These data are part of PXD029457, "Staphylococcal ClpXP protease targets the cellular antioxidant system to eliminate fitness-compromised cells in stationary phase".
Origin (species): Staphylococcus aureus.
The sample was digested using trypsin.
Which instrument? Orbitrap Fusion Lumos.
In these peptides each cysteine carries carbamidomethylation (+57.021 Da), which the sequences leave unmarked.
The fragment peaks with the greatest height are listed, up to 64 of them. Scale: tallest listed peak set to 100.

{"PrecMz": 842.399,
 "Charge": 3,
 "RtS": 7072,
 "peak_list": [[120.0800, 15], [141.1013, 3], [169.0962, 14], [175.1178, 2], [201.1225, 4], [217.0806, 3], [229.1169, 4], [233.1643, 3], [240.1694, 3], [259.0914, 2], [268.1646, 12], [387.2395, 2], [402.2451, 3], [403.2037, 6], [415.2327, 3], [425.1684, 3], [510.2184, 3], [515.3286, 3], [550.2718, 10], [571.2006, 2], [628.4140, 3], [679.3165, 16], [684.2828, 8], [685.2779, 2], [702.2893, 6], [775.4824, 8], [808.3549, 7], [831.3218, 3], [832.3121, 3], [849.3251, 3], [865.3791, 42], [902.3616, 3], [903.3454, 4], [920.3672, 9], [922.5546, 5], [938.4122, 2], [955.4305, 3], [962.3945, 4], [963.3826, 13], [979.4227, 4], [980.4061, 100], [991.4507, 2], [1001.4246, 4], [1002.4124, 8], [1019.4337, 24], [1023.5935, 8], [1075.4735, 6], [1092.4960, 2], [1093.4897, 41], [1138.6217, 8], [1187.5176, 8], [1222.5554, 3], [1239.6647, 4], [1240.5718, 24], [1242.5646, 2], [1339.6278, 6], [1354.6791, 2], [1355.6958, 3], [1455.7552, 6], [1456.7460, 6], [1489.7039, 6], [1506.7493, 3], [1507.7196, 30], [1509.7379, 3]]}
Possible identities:
- EESENIM[+15.9949]AVPAVFLNGEEFGNGR (good)
Mods: oxidation on M7; Chemical formula: C108H165N29O39S; Theoretical neutral mass: 2524.1540 Da; Bond coverage: 14 of 22; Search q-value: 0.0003
Interpreted peaks:
865.38: y8
1019.43: b9
679.32: y6
120.08: imm F
268.16: internal-AVP
550.27: y5
920.37: b8
1002.41: b9-NH3
1187.52: b11
684.28: b6-H2O
808.35: y7
702.29: b6
1489.70: y14-NH3
403.20: y4
1075.47: y10-NH3
1001.42: b9-H2O
903.35: b8-NH3
962.39: y9-NH3
979.42: y9
902.36: b8-H2O
1222.56: y11-NH3
415.23: internal-PAVF
831.32: b7-H2O
955.43: b9-CH4SO
849.33: b7
1506.75: y14
832.31: b7-NH3
571.20: b5-H2O
175.12: y1
1092.50: y10
259.09: b2